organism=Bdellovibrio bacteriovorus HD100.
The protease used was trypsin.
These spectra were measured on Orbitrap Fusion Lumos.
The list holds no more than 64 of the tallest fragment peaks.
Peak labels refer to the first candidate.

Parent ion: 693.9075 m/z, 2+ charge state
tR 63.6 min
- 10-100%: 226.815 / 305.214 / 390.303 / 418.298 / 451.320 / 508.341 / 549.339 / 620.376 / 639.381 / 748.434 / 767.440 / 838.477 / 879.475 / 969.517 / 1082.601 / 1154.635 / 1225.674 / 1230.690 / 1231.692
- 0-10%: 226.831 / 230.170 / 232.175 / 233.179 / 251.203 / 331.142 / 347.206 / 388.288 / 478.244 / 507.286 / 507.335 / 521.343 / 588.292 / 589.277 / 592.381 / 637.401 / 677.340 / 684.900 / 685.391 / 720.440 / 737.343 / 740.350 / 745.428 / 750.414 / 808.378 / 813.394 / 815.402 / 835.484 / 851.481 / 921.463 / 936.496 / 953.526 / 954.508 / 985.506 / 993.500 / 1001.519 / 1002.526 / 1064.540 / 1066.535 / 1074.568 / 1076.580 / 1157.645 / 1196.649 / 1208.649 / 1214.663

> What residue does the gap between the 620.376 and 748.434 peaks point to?
The spacing comes out at 128.058. That corresponds to glutamine (Q), residue mass 128.059.

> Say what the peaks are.
y1 +K(tmtpro) 451.320, y2 +G 508.341, y3 +M 639.381, y4 +Q 767.440, y5 +A 838.477, y6 +M 969.517, b1 +(tmtpro)-L 418.298, b2 +M 549.339, b3 +A 620.376, b4 +Q 748.434, b5 +M 879.475, b6 +G 936.496, y4-NH3 750.414, a1 390.303, a2 521.343, a3 592.381, a4 720.440, a5 851.481, p-H2O++ 684.900, p-NH3++ 685.391, internal MAQ 331.142, intact tag 305.214

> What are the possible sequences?
(tmtpro)-LMAQMGK(tmtpro), probability 0.99

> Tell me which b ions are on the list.
b1, b2, b3, b4, b5 and b6.

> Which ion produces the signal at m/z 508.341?
The ion y2 gives the peak at m/z 508.341; it corresponds to the last 2 residues (GK), charge 1+.

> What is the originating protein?
Chaperone protein HtpG (htpG, P61184), residues 546 to 552.